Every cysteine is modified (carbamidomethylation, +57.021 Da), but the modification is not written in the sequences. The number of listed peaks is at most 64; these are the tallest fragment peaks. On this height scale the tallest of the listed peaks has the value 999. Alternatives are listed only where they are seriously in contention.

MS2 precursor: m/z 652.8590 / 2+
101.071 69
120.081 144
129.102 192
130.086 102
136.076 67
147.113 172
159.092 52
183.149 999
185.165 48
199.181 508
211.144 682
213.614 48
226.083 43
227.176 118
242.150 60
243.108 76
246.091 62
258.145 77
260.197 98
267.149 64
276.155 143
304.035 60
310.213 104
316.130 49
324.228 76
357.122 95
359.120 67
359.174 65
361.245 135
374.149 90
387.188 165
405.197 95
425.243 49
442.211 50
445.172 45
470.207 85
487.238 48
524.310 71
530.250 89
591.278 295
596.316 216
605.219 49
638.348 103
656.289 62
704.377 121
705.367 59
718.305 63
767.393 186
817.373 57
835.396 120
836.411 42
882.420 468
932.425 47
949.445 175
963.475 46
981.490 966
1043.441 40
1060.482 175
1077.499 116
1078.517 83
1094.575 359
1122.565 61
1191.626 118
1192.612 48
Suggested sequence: LPIVDENYTLK (prob. 99%)
Modifications: none | Chemical formula: C60H97N13O19 | Theoretical neutral mass: 1303.7024 Da | Error: +0.8 ppm | Share of listed intensity explained: 56% | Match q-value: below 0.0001 | From protein: Inosine-5'-monophosphate dehydrogenase (guaB, A0AAI8ML05) | Position in protein: 181-191 | Order not shown by the fragments: none
Explained peaks: y1 (147.11) | y2 (260.20) | y3 (361.25) | y4 (524.31) | y5 (638.35) | y6 (767.39) | y7 (882.42) | y8 (981.49) | y9 (1094.58) | y10 (1191.63) | y10++ (596.32) | b2 (211.14) | b3 (324.23) | y1-H2O (129.10) | y1-NH3 (130.09) | y8-H2O (963.48) | a2 (183.15) | internal PIV (310.21) | internal DEN (359.12) | imm Y (136.08)
Probable second peptide in the scan: IIQNMLWEEK, 2+, precursor 652.34. Ions: b2 (227.18) | y2 (276.16) | y3 (405.20) | y4 (591.28) | y6 (835.40) | y7 (949.45) | y8 (1077.50)

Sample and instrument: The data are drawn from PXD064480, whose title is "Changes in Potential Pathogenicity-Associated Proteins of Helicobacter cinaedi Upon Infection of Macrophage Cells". Sample from Helicobacter cinaedi CCUG 18818 = ATCC BAA-847. Recorded for this sample: strain: ATCC BAA-847. Digestion protease: trypsin. Which instrument? Q Exactive HF.